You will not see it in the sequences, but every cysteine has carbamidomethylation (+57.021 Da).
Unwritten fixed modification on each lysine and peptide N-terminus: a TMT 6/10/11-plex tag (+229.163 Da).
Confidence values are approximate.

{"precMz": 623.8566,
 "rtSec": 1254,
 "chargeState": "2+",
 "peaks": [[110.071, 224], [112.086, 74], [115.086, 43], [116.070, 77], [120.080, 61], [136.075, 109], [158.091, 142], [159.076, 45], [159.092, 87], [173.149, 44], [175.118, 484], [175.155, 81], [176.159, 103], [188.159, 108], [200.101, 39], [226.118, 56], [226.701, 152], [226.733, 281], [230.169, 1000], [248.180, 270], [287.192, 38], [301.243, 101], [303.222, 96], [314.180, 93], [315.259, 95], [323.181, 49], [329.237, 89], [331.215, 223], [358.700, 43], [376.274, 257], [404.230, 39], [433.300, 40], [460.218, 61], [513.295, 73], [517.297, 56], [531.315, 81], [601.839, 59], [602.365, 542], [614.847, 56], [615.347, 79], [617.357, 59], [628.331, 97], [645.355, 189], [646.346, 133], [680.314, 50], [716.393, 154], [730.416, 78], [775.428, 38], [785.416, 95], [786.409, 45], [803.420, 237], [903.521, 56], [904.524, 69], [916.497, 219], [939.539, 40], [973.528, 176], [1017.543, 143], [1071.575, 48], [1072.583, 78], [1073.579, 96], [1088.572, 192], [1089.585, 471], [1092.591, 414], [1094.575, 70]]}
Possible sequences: {"TWQASLGVR": "confident"}
Formula: C53[13C]4H92N15[15N]O15 | Theoretical neutral mass: 1245.7033 Da | Precursor error: -3.7 ppm | Intensity explained: 52% | Bonds covered: 8 of 8 | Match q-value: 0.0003 | Residues the ladder does not order: none
Interpreted peaks: imm. R-NH3 (112.086); y(1)-NH3 (158.091); imm. W (159.092); y(1) (175.118); tag ion (230.169); a(1) (303.222); y(3)-NH3 (314.180); b(1) (331.215); y(5)-H2O (513.295); b(2) (517.297); y(5) (531.315); y(6) (602.365); precursor-H2O 2+ (614.847); precursor-NH3 2+ (615.347); a(3) (617.357); b(3)-NH3 (628.331); b(3) (645.355); b(4) (716.393); y(7) (730.416); a(5) (775.428); b(5)-H2O (785.416); b(5)-NH3 (786.409); b(5) (803.420); b(6) (916.497); b(7) (973.528); b(8) (1072.583); b(8) iso1 (1073.579)

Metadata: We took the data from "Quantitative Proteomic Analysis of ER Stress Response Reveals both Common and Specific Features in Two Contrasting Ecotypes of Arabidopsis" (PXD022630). Taxon: Arabidopsis thaliana. Recorded for this sample: material: whole seedlings. The proteins underwent trypsin digestion. Data were collected with HCD fragmentation on Q Exactive.